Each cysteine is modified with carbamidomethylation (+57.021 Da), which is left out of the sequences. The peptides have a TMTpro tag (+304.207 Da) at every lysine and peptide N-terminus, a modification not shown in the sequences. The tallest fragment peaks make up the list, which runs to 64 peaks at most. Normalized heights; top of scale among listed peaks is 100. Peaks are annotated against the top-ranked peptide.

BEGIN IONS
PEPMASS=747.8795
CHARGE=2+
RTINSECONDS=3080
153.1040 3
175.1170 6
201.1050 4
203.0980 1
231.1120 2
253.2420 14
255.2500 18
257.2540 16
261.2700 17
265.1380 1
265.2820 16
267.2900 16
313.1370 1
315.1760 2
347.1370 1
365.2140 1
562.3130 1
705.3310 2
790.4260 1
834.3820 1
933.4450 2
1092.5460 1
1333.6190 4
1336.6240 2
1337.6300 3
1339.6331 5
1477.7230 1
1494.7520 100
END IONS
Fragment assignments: 1494.7520 precursor | 175.1170 y1 | 705.3310 y6 | 933.4450 y8 | 562.3130 b3 | 790.4260 b5 | 1092.5460 b8 | 834.3820 y7
Best match: GAEVESSQPMR
Conf.: 90%
PTMs: only the fixed ones
Precursor mass error: -1.6 ppm
Share of listed intensity explained: 47%
Backbone bonds with an ion: 5 of 10
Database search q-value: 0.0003
From protein: Cation-independent mannose-6-phosphate receptor (Igf2r, A0A8C2MX50)
Protein's organism: Cricetulus griseus
Residues the ladder does not order: G1-E3, S6-Q8, P9-M10

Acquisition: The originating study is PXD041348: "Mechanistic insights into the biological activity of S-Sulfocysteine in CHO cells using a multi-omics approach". The sample analysed here came from Cricetulus griseus. Sample conditions: run type: fraction series; strain: CHO-K1 GS; material: cells; extract: tryptic peptides, high pH reversed-phase fraction; fraction: fraction 1. Proteolysis was carried out with trypsin. Note that the instrument was timsTOF Pro.